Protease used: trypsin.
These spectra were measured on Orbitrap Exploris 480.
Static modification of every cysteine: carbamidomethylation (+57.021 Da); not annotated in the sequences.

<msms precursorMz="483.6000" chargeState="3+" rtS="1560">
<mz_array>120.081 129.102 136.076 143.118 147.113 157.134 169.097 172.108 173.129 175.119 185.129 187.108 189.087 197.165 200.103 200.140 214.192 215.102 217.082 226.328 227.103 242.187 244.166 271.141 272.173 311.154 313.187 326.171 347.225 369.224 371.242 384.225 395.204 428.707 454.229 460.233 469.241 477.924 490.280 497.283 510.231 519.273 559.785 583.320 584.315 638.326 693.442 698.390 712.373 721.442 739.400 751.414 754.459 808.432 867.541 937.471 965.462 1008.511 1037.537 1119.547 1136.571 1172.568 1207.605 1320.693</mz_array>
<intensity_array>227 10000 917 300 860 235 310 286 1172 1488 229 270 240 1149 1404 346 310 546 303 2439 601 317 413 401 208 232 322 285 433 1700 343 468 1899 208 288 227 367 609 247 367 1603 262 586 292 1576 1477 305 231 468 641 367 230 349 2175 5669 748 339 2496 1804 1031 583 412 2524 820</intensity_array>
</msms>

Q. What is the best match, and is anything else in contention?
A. KIAQAEGLKDGYR
Reliability: 99%
Runners-up: n/a

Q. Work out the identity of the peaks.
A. 136.076 [imm(Y)] | 175.119 [y1] | 214.192 [a2] | 242.187 [b2] | 271.141 [int(AQA)] | 311.154 [y5-NH3 2+] | 313.187 [int(IAQ)] | 384.225 [int(IAQA)] | 395.204 [y3] | 460.233 [y8-H2O 2+] | 469.241 [y8 2+] | 477.924 [precursor-NH3 3+] | 510.231 [y4] | 559.785 [y10-H2O 2+] | 638.326 [y5] | 698.390 [b7] | 751.414 [y6] | 808.432 [y7] | 937.471 [y8] | 1008.511 [y9] | 1119.547 [y10-NH3] | 1136.571 [y10] | 1207.605 [y11] | 1320.693 [y12]
Probable second peptide in the scan: VDAKPEVQSQPPR (3+), giving 215.102 [b2] | 272.173 [y2] | 369.224 [y3] | 497.283 [y4] | 584.315 [y5] | 712.373 [y6] | 739.400 [b7] | 1037.537 [y9]